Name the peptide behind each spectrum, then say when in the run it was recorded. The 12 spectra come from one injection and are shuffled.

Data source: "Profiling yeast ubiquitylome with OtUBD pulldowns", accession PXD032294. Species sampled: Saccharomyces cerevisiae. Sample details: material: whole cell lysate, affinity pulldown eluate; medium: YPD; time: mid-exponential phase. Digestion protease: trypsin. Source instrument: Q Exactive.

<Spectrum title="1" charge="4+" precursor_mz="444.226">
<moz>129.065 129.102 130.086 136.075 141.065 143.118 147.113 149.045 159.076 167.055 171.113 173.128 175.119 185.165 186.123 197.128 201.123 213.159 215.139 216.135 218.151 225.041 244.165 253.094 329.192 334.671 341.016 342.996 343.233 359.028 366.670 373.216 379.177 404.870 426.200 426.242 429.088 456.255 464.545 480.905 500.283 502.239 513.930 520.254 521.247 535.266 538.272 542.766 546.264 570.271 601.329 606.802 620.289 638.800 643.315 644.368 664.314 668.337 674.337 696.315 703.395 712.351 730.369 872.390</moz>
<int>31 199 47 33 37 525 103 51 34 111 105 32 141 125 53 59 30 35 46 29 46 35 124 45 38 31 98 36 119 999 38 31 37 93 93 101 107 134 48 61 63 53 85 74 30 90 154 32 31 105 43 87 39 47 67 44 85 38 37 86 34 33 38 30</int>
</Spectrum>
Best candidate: GLVLDHGGRHPDM(ox)PTR
Confidence: almost certain, 99%
Could also be: none close
Assignments: y1 at 175.12, y3 at 373.22, y4 at 520.25, y6++ at 366.67, y10++ at 570.27, y11++ at 638.80, y11+++ at 426.20, y12++ at 696.32, y12+++ at 464.55, y13+++ at 502.24, y14+++ at 535.27, b2 at 171.11, y4-CH4SO at 456.26, y6-CH4SO at 668.34, y6-CH4SO++ at 334.67, y10-CH4SO++ at 538.27, y11-CH4SO++ at 606.80, y12-CH4SO++ at 664.31, a2 at 143.12
Elution time: 43.0 minutes

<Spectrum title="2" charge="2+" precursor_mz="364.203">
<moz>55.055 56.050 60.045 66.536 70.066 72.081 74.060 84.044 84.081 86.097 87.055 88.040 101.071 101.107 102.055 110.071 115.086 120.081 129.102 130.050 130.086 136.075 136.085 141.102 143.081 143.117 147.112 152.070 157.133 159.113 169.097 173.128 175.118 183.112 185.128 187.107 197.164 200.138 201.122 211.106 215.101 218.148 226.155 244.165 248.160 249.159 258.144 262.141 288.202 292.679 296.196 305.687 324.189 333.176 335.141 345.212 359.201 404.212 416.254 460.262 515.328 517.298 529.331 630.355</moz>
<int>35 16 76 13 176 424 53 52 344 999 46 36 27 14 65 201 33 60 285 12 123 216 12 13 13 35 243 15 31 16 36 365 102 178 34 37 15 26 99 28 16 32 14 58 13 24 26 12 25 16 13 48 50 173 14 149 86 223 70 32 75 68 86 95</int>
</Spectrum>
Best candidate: (pyro)-QVLAGEK
Confidence: highly likely, 95%
Could also be: none close
Assignments: y1 at 147.11, y3 at 333.18, y4 at 404.21, y5 at 517.30, b2 at 211.11, b3 at 324.19, y1-H2O at 129.10, y1-NH3 at 130.09, y2-H2O at 258.14, a1 at 84.04, a2 at 183.11, a3 at 296.20, internal LA-CO at 157.13, internal LA at 185.13, Imm-V at 72.08, Imm-K-NH3 at 84.08, Imm-L/I at 86.10, Imm-Q at 101.07, Imm-K at 101.11, Imm-E at 102.06
Elution time: 52.6 minutes

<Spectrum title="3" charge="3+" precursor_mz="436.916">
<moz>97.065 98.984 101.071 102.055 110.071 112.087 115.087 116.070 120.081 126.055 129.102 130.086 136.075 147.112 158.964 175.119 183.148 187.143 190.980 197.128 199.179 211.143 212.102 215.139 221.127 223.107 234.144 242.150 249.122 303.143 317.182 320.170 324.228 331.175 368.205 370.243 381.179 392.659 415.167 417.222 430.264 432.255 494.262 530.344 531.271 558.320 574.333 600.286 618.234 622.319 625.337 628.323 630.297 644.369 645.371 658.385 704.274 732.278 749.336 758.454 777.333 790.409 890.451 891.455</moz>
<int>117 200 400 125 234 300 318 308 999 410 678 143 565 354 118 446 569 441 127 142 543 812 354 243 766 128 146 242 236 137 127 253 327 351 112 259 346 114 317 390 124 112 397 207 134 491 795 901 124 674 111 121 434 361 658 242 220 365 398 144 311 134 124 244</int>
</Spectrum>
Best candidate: KGIAFGLGAIM(ox)SK
Confidence: almost certain, 99%
Could also be: none close
Assignments: y1 at 147.11, y2 at 234.14, y3 at 381.18, y4 at 494.26, y6 at 622.32, y7++ at 368.21, b4 at 370.24, b6 at 574.33, y1-H2O at 129.10, y1-NH3 at 130.09, y3-CH4SO at 317.18, y4-CH4SO at 430.26, y6-CH4SO at 558.32, internal GIA at 242.15, Imm-F at 120.08
Elution time: 106.1 minutes

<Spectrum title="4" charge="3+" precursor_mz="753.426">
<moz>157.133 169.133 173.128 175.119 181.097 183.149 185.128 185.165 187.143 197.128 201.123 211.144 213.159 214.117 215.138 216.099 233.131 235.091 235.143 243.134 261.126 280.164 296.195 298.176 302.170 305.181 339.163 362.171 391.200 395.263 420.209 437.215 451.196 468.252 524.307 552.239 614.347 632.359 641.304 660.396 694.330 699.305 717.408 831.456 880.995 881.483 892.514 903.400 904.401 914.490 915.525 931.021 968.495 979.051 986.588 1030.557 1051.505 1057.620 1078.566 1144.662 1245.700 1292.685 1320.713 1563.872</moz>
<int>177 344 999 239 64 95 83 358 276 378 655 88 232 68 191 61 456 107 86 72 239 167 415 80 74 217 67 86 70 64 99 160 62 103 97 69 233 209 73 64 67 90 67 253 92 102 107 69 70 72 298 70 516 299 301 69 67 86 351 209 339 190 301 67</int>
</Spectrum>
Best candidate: SLTPVVVELGGKDAFIVLDSAK
Confidence: almost certain, 99%
Could also be: none close
Assignments: y3 at 305.18, y4 at 420.21, y6 at 632.36, y8 at 892.51, y10 at 1078.57, y13 at 1320.71, y14++ at 717.41, y16++ at 831.46, y17++ at 881.00, y19++ at 979.05, b2 at 201.12, b3 at 302.17, y6-H2O at 614.35, a2 at 173.13, internal TPV-H2O at 280.16, internal PVV at 296.20, internal TPV at 298.18, internal PVVV at 395.26, internal PVVVE at 524.31
Elution time: 156.7 minutes

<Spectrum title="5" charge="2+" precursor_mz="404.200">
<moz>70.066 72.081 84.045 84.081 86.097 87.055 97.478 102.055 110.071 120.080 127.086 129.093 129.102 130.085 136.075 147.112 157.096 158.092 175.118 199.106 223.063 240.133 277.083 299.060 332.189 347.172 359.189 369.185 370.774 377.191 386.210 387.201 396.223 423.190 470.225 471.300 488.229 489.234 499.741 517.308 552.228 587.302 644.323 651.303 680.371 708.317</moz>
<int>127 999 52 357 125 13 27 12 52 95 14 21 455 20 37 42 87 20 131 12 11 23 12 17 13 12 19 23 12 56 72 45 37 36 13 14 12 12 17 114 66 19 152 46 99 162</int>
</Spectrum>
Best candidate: VGVEM(ox)EK
Confidence: almost certain, 99%
Could also be: none close
Assignments: y1 at 147.11, y3 at 423.19, y4 at 552.23, y5 at 651.30, y6 at 708.32, b2 at 157.10, y1-NH3 at 130.09, y3-CH4SO at 359.19, y4-CH4SO at 488.23, y5-CH4SO at 587.30, y6-CH4SO at 644.32, a2 at 129.10, internal EM(ox) at 277.08, Imm-V at 72.08, Imm-E-H2O at 84.05, Imm-K-NH3 at 84.08, Imm-E at 102.06
Elution time: 27.3 minutes

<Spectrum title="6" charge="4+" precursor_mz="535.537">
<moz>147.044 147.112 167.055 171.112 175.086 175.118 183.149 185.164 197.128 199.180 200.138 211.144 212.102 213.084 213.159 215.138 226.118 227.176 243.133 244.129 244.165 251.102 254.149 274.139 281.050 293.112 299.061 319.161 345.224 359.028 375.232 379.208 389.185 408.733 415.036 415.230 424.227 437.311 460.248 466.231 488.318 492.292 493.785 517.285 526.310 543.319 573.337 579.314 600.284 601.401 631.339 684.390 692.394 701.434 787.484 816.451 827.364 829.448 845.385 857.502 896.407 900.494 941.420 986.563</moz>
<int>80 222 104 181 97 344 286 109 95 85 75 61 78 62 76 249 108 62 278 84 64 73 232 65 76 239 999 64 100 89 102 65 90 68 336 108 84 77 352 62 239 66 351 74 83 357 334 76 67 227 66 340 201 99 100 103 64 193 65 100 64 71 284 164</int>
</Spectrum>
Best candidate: IKDPDEENIVGLDKIDVAR
Confidence: almost certain, 99%
Could also be: none close
Assignments: y1 at 175.12, y3 at 345.22, y4 at 460.25, y5 at 573.34, y6 at 701.43, y7 at 816.45, y7++ at 408.73, y9 at 986.56, y9++ at 493.79, y10++ at 543.32, b8 at 941.42
Elution time: 106.0 minutes

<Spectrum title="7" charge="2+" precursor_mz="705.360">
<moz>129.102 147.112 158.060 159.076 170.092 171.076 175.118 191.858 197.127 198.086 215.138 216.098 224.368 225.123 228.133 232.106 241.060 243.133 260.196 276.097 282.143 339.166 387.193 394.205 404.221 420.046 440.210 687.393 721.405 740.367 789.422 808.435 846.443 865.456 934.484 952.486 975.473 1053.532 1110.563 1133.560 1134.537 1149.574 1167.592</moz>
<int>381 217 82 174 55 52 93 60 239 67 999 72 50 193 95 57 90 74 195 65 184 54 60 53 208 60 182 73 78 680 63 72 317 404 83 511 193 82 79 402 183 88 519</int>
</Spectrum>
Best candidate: EIGGTSGSTTTGTIK
Confidence: almost certain, 99%
Could also be: none close
Assignments: y1 at 147.11, y2 at 260.20, y7 at 721.41, y8 at 808.44, y9 at 865.46, y10 at 952.49, y11 at 1053.53, y12 at 1110.56, y13 at 1167.59, b2 at 243.13, y1-H2O at 129.10, y10-H2O at 934.48, y13-H2O at 1149.57, b2-H2O at 225.12, b3-H2O at 282.14, b4-H2O at 339.17, b5-H2O at 440.21, a2 at 215.14, internal GT at 159.08, internal GGT-H2O at 198.09, internal GGT at 216.10, internal IGG at 228.13
Elution time: 46.5 minutes

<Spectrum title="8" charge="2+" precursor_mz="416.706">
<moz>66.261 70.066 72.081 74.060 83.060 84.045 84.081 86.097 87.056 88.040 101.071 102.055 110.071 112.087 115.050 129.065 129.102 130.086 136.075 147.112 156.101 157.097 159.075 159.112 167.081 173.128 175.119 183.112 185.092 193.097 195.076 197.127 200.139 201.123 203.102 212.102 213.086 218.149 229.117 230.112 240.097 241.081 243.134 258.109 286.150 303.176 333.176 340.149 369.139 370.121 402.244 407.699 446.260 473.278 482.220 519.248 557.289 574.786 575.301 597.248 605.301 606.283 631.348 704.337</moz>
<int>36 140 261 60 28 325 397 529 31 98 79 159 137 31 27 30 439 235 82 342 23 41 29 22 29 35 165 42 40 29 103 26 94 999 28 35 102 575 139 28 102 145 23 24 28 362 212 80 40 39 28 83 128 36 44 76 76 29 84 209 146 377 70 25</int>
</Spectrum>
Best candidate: QEELDAK
Confidence: almost certain, 99%
Could also be: none close
Assignments: y1 at 147.11, y2 at 218.15, y3 at 333.18, y4 at 446.26, y5 at 575.30, y6 at 704.34, b2 at 258.11, y1-H2O at 129.10, y1-NH3 at 130.09, y2-H2O at 200.14, y2-NH3 at 201.12, y5-H2O at 557.29, b2-H2O at 240.10, b2-NH3 at 241.08, b3-H2O at 369.14, b3-NH3 at 370.12, b4-H2O at 482.22, b5-H2O at 597.25, a1 at 101.07, a2 at 230.11, p-H2O++ at 407.70, internal LD at 229.12, internal EL at 243.13, Imm-E-H2O at 84.05, Imm-K-NH3 at 84.08, Imm-L/I at 86.10, Imm-D at 88.04, Imm-E at 102.06
Elution time: 27.9 minutes

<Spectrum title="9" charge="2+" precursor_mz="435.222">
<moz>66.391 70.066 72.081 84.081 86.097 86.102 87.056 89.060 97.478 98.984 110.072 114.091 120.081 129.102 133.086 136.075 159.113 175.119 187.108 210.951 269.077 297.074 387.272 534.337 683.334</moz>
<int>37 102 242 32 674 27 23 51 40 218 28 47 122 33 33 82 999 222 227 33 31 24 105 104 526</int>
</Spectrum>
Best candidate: SVC(mmts)FLVR
Confidence: almost certain, 98%
Could also be: none close
Assignments: y1 at 175.12, y3 at 387.27, y4 at 534.34, y5 at 683.33, b2 at 187.11, a2 at 159.11, internal C(mmts)F-CO at 269.08, internal C(mmts)F at 297.07, Imm-V at 72.08, Imm-L/I at 86.10, Imm-F at 120.08
Elution time: 124.4 minutes

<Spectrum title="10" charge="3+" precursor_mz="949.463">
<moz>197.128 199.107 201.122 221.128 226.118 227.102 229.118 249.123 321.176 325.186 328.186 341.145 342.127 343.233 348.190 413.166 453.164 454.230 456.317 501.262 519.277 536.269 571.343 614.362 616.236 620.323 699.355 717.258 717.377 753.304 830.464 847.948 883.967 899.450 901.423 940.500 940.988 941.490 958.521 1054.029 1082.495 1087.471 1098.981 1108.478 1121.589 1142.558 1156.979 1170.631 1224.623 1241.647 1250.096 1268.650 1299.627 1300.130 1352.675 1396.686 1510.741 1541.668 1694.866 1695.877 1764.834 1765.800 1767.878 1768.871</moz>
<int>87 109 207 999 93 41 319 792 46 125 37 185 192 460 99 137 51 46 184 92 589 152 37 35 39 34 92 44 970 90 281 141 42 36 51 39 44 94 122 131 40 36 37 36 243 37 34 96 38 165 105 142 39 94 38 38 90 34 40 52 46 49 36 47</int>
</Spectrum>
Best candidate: TFVSETADDIEKNQFYQLPTPTSSK
Confidence: almost certain, 99%
Could also be: none close
Assignments: y3 at 321.18, y5 at 519.28, y6 at 620.32, y7 at 717.38, y8 at 830.46, y9 at 958.52, y10 at 1121.59, y11 at 1268.65, y13 at 1510.74, y15 at 1767.88, y16++ at 940.99, y22++ at 1250.10, y23++ at 1299.63, b2 at 249.12, b3 at 348.19, y5-H2O at 501.26, y7-H2O at 699.36, y9-H2O at 940.50, y9-NH3 at 941.49, a2 at 221.13, internal PT at 199.11, internal DI-CO at 201.12, internal DI at 229.12, y23++ iso1 at 1300.13, y15 iso1 at 1768.87
Elution time: 138.8 minutes

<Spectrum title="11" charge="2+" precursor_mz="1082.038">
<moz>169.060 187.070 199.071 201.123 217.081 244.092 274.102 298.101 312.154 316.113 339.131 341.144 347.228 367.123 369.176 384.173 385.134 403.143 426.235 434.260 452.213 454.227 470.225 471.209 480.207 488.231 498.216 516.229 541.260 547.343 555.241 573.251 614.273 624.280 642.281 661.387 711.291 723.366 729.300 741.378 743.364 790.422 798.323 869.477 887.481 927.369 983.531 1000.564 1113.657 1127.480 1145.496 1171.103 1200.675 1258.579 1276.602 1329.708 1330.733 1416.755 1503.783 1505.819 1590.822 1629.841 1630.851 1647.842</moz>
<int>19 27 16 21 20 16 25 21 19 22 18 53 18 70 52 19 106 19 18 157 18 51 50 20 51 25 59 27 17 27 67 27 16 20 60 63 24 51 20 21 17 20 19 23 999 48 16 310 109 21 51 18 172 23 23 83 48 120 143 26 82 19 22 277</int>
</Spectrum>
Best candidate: EGESLGSSSESLLPENISTVK
Confidence: almost certain, 99%
Could also be: none close
Assignments: y3 at 347.23, y4 at 434.26, y5 at 547.34, y6 at 661.39, y7 at 790.42, y8 at 887.48, y9 at 1000.56, y10 at 1113.66, y11 at 1200.68, y12 at 1329.71, y13 at 1416.76, y14 at 1503.78, y15 at 1590.82, y16 at 1647.84, b2 at 187.07, b3 at 316.11, b4 at 403.14, b5 at 516.23, b6 at 573.25, b13 at 1276.60, y8-H2O at 869.48, y9-NH3 at 983.53, y16-H2O at 1629.84, b2-H2O at 169.06, b3-H2O at 298.10, b4-H2O at 385.13, b5-H2O at 498.22, b6-H2O at 555.24, b8-H2O at 729.30, b12-H2O at 1145.50, b13-H2O at 1258.58, a5 at 488.23, internal ES-H2O at 199.07, internal SL at 201.12, internal ES at 217.08, internal EN at 244.09, internal GES at 274.10, internal PEN at 341.14, internal LPEN at 454.23, internal PENIS at 541.26, y16-H2O iso1 at 1630.85
Elution time: 120.7 minutes

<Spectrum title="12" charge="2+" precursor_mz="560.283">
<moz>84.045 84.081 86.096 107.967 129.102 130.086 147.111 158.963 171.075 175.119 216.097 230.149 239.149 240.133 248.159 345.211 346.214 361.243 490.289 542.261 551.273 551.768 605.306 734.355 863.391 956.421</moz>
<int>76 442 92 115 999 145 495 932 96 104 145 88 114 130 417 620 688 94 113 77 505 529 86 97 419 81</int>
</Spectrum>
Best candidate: QKEEDELTK
Confidence: almost certain, 99%
Could also be: none close
Assignments: y1 at 147.11, y2 at 248.16, y3 at 361.24, y4 at 490.29, y5 at 605.31, y6 at 734.36, y7 at 863.39, y1-H2O at 129.10, y1-NH3 at 130.09, y2-H2O at 230.15, b2-H2O at 239.15, b2-NH3 at 240.13, b8-NH3 at 956.42, p-H2O++ at 551.27, p-NH3++ at 551.77, Imm-E-H2O at 84.05, Imm-K-NH3 at 84.08, Imm-L/I at 86.10
Elution time: 29.4 minutes